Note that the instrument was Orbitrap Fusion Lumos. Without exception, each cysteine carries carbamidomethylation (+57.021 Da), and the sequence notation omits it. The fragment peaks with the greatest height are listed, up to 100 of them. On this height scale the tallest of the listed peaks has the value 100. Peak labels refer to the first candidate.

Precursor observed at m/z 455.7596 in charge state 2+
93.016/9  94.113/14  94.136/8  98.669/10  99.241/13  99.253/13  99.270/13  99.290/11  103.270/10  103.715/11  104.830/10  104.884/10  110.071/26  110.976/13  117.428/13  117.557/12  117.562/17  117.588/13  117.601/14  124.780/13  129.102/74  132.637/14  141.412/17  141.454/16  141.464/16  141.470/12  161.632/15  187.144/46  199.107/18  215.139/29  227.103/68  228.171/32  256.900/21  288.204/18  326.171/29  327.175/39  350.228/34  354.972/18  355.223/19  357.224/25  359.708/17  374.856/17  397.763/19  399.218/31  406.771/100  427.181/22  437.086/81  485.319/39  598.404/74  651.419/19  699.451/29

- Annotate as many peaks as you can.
  y2 288.204, y6++ 399.218, b2 215.139, y3-H3PO4 357.224, y4-H3PO4 485.319, y5-H3PO4 598.404, y6-H3PO4 699.451, y6-H3PO4++ 350.228, b6-H2O++ 359.708, a2 187.144, prec-H3PO4++ 406.771

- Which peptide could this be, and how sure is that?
  LTLKS(ph)IR
Chance of being right: 99%

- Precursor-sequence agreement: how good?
  The m/z calculates to 455.7597, so the error is -0.2 ppm.

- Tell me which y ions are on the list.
  y2 and y6.